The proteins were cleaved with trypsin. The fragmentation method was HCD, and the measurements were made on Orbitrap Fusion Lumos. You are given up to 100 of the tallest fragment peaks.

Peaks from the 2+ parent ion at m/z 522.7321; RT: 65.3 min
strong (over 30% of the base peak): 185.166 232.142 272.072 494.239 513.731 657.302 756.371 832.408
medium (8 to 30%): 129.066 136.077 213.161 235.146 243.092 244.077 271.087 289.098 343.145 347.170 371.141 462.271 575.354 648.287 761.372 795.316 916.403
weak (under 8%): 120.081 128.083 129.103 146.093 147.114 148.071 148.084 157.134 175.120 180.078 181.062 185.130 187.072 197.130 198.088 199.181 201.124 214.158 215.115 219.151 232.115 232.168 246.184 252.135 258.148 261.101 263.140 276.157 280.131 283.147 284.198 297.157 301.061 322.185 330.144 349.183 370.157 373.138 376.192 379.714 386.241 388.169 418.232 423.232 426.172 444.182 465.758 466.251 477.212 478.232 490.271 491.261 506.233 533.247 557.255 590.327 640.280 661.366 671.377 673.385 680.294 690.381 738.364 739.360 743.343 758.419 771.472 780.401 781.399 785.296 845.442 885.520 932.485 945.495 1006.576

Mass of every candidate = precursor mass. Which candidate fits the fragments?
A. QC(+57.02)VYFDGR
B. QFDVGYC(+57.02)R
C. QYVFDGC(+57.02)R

(A)
Looking at matched b and y ions, we get 9 for A, 2 for B and 2 for C.

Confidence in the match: very strong
Peak identities: 175.120 is y1, 232.142 is y2, 347.170 is y3, 494.239 is y4, 657.302 is y5, 756.371 is y6, 916.403 is y7, 289.098 is b2, 388.169 is b3, 215.115 is y2-17, 330.144 is y3-17, 477.212 is y4-17, 640.280 is y5-17, 738.364 is y6-18, 271.087 is b2-18, 272.072 is b2-17, 370.157 is b3-18, 371.141 is b3-17, 680.294 is b5-18, 795.316 is b6-18, 261.101 is a2, 513.731 is precursor-18^2, 235.146 is internal VY-28, 263.140 is internal VY, 426.172 is internal YFD, 120.081 is F immonium, 136.077 is Y immonium
Apparently also in the isolation window: VIAIDDAAEK/2 at m/z 522.78, with 147.114 is y1, 213.161 is b2, 276.157 is y2, 284.198 is b3, 418.232 is y4, 648.287 is y6, 761.372 is y7, 832.408 is y8, 945.495 is y9